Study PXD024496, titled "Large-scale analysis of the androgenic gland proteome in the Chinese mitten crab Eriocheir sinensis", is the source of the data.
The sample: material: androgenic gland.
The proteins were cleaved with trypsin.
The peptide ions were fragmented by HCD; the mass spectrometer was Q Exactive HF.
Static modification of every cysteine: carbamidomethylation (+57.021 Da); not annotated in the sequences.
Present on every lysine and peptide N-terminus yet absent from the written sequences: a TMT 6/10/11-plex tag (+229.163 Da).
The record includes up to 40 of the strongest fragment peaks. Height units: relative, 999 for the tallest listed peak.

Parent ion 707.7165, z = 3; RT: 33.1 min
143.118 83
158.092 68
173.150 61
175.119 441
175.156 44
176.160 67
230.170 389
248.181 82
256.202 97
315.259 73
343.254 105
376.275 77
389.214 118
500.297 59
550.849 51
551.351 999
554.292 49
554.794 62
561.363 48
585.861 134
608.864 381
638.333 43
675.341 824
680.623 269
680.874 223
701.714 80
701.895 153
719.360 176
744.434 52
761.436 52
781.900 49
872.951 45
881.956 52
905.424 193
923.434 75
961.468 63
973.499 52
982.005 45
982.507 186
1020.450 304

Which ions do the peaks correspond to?
ion	m/z
y(1) +R	175.119
y(8)	744.434
y(9) 2+ +K	551.351
y(10) 2+ +N[Deamidated]	608.864
y(12) 2+ +AD	701.895
b(1) +L	343.254
b(4) +CTD	719.360
b(6) +AD	905.424
b(7) +N[Deamidated]	1020.450
b(11) 2+	781.900
b(13) 2+ +IS	881.956
y(1)-NH3	158.092
b(13)-H2O 2+	872.951
a(1)	315.259
parent-H2O 3+	701.714
whole tag	230.170

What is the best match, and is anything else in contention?
LCTDADN[Deamidated]KAGGISLAR (almost certain)

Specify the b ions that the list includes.
b1, b4, b6, b7, b11 and b13.

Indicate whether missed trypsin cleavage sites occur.
No cut occurred after K8, so the count is 1.

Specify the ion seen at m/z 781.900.
It is b(11) 2+ at m/z 781.900: the first 11 residues (LCTDADNKAGG), charge 2+.

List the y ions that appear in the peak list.
y1, y8, y9, y10 and y12.